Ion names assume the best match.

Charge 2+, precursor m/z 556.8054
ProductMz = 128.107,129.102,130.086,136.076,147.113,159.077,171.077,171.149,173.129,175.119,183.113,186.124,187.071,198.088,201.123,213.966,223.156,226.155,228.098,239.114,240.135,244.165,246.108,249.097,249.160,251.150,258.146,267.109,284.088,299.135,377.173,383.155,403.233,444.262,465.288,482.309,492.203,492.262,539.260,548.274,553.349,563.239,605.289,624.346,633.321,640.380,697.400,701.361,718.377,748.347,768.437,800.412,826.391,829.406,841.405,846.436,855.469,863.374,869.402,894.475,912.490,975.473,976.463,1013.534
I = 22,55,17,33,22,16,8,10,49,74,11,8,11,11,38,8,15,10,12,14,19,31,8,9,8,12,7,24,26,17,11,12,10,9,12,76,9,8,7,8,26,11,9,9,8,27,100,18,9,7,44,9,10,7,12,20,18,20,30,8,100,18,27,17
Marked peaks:
y1 +R	175.119
y4 +PPL	482.309
y5 +A	553.349
y6 +S	640.380
y7 +G	697.400
y8 +A	768.437
y9 +S	855.469
y10 +G	912.490
y11 +T	1013.534
b2 +VT	201.123
b3 +G	258.146
y10-H2O	894.475
b2-H2O	183.113
b3-H2O	240.135
a2	173.129
int. TG	159.077
int. TGS-H2O	228.098
int. TGS	246.108
Ranked matches:
1. VTGSAGSAPPLR 99%
Modified residues: none
Formula: C47H81N15O16
Theoretical neutral mass: 1111.5986 Da
Precursor error: -2.1 ppm
Matched intensity: 49%
Backbone bonds with an ion: 9 of 11
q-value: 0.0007

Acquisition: Protein digestion was performed with trypsin. MS2 spectra: HCD, acquired on Q Exactive HF.